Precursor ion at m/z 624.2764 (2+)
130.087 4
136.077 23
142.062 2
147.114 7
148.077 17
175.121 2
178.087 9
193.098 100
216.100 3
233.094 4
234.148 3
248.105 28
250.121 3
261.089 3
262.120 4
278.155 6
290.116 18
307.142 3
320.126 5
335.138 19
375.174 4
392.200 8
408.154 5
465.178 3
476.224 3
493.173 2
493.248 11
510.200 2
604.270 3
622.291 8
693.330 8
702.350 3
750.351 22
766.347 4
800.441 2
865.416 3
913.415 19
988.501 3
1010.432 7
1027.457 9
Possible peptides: {"(cam)-YNYGAETNMK": "85%"}
Modified residues: carbamidomethylation on the N-terminus; Chemical formula: C53H78N14O19S; Monoisotopic mass: 1246.5288 Da; Explained intensity: 67%; Bonds covered: 9 of 9; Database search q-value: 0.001; From protein: Egg-specific protein (693022, Q17219); Organism: Bombyx mori
What each peak is:
m/z 147.114: y1
m/z 278.155: y2
m/z 392.200: y3
m/z 493.248: y4
m/z 622.291: y5
m/z 693.330: y6
m/z 750.351: y7
m/z 913.415: y8
m/z 1027.457: y9
m/z 335.138: b2
m/z 130.087: y1-17
m/z 375.174: y3-17
m/z 476.224: y4-17
m/z 1010.432: y9-17
m/z 193.098: a1
m/z 307.142: a2
m/z 216.100: int TN
m/z 136.077: Y immonium

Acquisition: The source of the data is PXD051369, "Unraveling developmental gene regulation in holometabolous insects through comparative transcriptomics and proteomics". In terms of species, the sample is from Bombyx mori. Sample details: material: whole animal; time: egg, freshly laid (white); stage: egg. Proteolysis was carried out with trypsin. Instrument: Orbitrap Exploris 480 (fragmentation by HCD).